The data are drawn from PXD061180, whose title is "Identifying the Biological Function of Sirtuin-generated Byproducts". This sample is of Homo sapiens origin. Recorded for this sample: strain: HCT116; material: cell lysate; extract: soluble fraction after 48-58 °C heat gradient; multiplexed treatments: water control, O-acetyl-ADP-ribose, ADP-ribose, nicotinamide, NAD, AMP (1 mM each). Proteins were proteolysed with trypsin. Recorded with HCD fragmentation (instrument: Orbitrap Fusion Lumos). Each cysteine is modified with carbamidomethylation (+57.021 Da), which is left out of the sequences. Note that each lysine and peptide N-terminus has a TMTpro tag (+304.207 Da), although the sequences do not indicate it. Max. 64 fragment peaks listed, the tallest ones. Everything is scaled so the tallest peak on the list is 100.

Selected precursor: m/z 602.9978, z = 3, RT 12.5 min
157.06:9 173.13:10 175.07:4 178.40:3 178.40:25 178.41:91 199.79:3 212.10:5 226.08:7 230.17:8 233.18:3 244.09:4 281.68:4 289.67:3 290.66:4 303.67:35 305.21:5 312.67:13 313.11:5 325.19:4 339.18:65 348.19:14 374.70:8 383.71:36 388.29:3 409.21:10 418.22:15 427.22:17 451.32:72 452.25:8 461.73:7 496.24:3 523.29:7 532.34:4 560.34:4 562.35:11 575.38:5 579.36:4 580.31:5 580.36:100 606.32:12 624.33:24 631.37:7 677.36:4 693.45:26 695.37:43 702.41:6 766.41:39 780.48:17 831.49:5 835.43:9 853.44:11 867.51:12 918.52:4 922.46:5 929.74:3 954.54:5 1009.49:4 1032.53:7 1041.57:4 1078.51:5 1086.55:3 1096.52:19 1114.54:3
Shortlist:
#1 M[+15.9949]ATAASSSSLEK (99%)
Modifications: oxidation on M1; Cleavages seen: 11 of 11; Neutral mass: 1805.972 Da; Peptide ends: one end was not made by the enzyme; Order not fixed by the main ion series: none
Fragment annotation:
m/z 580.36: y2
m/z 451.32: y1
m/z 695.37: b4
m/z 766.41: b5
m/z 693.45: y3
m/z 624.33: b3
m/z 1096.52: b9-H2O
m/z 780.48: y4
m/z 606.32: b3-H2O
m/z 867.51: y5
m/z 853.44: b6
m/z 562.35: y2-H2O
m/z 157.06: int. SS-H2O
m/z 835.43: b6-H2O
m/z 452.25: b1
m/z 523.29: b2
m/z 631.37: b4-CH4SO
m/z 702.41: b5-CH4SO
m/z 922.46: b7-H2O
m/z 954.54: y6
m/z 305.21: tag ion
m/z 560.34: b3-CH4SO
m/z 281.68: y2-H2O++
m/z 1041.57: y7
m/z 677.36: b4-H2O
m/z 175.07: int. SS
m/z 1009.49: b8-H2O
m/z 1114.54: b9
m/z 1086.55: a9